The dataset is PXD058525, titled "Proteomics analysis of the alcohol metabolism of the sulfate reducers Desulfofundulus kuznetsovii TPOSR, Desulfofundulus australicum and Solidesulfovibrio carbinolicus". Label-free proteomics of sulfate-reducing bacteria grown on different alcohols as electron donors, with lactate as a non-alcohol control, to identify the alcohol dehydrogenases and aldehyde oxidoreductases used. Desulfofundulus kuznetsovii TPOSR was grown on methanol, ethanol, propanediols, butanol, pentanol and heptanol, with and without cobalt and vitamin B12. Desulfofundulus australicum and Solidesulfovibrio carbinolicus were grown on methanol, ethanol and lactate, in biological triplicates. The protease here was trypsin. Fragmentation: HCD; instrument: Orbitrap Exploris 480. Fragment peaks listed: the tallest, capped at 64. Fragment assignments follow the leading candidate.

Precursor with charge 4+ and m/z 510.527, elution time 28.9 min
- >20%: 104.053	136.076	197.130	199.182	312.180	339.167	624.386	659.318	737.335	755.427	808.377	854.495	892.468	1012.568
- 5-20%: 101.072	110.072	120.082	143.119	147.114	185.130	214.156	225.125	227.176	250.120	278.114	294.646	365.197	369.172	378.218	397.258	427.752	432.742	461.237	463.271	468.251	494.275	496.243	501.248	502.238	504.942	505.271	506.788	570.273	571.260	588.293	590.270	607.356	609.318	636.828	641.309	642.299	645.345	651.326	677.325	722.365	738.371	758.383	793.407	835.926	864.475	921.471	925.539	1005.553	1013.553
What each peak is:
imm(H) 110.072
imm(F) 120.082
imm(Y) 136.076
a2 199.182
b2 227.176
y2 312.180
y5²⁺ 369.172
y7²⁺ 461.237
y4 590.270
b13-H2O²⁺ 607.356
y5 737.335
y6 808.377
y15²⁺ 835.926
b17²⁺ 864.475
y7 921.471
Hits:
1. LLAAPRPGGEGVLAFYDHR | 0.90
Modified residues: none; Elemental formula: C93H143N27O25; Calculated monoisotopic mass: 2038.0748 Da; Backbone bonds with an ion: 7 of 18; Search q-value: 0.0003; Protein: 4-amino-4-deoxychorismate lyase (C3Y92_13555, A0A4P6HLW6); Position in protein: 14-32
Probably mixed in: QLNYSAVMLNHLK, 3+, precursor 510.94. Ions: y1 147.114, y3 397.258, y5 624.386, b6 677.325, y6 755.427, y7 854.495, y9 1012.568